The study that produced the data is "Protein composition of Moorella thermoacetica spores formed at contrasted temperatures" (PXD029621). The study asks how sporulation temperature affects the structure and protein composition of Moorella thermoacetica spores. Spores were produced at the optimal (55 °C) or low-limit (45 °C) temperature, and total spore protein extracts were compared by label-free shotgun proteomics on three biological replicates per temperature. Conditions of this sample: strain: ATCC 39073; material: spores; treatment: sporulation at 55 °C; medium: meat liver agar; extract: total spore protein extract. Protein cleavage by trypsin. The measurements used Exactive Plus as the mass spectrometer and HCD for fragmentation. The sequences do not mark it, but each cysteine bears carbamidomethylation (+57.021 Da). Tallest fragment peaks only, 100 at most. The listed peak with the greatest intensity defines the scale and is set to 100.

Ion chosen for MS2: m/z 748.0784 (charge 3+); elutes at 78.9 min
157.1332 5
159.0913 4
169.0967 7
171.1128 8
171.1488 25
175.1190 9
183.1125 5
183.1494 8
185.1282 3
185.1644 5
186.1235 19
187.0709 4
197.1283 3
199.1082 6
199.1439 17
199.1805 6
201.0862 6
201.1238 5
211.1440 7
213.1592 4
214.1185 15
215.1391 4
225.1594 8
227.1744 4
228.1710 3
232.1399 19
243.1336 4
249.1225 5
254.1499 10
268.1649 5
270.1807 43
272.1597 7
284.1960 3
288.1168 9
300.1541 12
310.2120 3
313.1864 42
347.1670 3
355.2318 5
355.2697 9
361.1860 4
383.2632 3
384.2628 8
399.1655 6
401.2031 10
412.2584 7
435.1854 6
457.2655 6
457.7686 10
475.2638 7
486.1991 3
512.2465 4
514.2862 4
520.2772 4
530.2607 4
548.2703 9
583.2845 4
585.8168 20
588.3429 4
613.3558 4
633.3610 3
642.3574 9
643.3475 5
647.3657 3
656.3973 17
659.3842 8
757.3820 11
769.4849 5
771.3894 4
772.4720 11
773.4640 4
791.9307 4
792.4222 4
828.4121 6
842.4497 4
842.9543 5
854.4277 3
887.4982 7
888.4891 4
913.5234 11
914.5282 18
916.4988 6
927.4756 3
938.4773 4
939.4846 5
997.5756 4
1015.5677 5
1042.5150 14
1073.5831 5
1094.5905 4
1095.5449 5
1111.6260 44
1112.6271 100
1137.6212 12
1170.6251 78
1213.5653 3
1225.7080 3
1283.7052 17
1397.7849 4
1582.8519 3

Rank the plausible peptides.
VVNVFTGEILPWDIAIKN[+0.9840]GR (prob. 99%)

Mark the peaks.
y10 at 1170.6251, b3 at 313.1864, a2 at 171.1488, y10^2 at 585.8168, y2 at 232.1399, b2 at 199.1439, y11 at 1283.7052, int GEI at 300.1541, y7 at 772.4720, int TGEI at 401.2031, y11^2 at 642.3574, y1 at 175.1190, int TGE at 288.1168, y6 at 659.3842, a4 at 384.2628, b4 at 412.2584, y8 at 887.4982, y4 at 475.2638, int FTGE at 435.1854, int PWD at 399.1655, y9 at 1073.5831, b6-NH3 at 643.3475, y15^2 13C at 842.9543, y5 at 588.3429, y15^2 at 842.4497, y14^2 at 791.9307, imm W at 159.0913, int NVF at 361.1860, int LPWD at 512.2465, int PWDIA at 583.2845, y11-H2O^2 at 633.3610, y14 at 1582.8519, y3 at 347.1670

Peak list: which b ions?
b2, b3 and b4.

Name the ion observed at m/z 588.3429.
The peak at m/z 588.3429 belongs to y5, i.e. the last 5 residues (IKNGR), charge 1+.

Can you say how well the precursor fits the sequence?
The mass error is -1.1 ppm, as the calculated m/z is 748.0792.